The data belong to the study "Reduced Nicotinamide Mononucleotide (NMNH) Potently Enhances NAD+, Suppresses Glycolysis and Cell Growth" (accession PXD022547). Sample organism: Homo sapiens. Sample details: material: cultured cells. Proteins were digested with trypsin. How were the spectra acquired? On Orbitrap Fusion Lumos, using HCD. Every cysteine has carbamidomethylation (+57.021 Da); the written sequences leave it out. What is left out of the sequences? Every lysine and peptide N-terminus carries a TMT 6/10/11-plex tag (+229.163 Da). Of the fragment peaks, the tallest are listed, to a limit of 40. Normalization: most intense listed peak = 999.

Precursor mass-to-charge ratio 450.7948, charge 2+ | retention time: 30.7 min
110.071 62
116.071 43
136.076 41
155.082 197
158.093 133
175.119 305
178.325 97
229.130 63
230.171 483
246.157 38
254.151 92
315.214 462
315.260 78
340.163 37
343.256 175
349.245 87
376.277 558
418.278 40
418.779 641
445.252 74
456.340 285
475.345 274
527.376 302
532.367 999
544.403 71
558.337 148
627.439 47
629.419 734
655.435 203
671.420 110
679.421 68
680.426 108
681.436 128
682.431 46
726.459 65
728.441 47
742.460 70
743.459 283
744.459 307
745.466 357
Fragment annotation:
mz,ion
175.119,y1
246.157,y2
558.337,y6
343.256,b1
655.435,b5
158.093,y1-NH3
229.130,y2-NH3
315.260,a1
627.439,a5
230.171,tag ion
Best match: LAGLAAR
Confidence in the match: strong, 85%
Precursor mass error: -0.5 ppm
Bonds covered: 3 of 6
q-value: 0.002
Protein: Aminomethyltransferase, mitochondrial (AMT, P48728)
Position in protein: 255-261
Taxon: Homo sapiens
Measured neutral mass: 899.575 Da
Order not fixed by the main ion series: A2-A5